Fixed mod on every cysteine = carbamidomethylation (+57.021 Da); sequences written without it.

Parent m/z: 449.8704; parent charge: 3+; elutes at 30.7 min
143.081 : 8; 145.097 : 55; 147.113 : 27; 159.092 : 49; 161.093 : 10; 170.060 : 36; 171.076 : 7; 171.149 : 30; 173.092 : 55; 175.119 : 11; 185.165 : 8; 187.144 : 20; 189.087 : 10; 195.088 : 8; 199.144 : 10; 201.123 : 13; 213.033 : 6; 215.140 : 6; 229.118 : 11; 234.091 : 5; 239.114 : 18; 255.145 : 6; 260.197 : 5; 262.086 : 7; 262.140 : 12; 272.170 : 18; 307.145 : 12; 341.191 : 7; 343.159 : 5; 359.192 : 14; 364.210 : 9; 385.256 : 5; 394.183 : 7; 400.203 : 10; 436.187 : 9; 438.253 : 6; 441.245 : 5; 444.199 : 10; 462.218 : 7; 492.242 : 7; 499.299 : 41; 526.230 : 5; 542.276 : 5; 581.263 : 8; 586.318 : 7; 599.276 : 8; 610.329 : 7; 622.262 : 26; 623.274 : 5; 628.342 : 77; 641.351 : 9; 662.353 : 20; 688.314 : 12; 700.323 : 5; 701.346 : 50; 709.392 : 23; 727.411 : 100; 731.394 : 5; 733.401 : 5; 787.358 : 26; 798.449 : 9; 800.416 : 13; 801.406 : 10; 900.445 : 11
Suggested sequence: WCTISTHEAN[+0.9840]K (strong, 95%)
Mods: deamidation on N10
Formula: C57H86N16O20S
Bonds covered: 8 of 10
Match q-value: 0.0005
Protein's organism: Bos taurus
Order not shown by the fragments: C2-T3, E8-A9
Ions assigned: 159.092 is immonium W | 147.113 is y1 | 787.358 is y7 | 262.140 is y2 | 900.445 is y8 | 444.199 is parent-NH3^3+ | 599.276 is y5 | 581.263 is y10^2+ | 492.242 is y9-H2O^2+ | 462.218 is y4 | 394.183 is y7^2+ | 700.323 is y6

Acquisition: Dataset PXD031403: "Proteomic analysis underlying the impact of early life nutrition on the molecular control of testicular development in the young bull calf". Species sampled: Bos taurus. Conditions of this sample: material: testes parenchyma. The digest was prepared with trypsin. The instrument in this experiment was Q Exactive; ions were fragmented by HCD.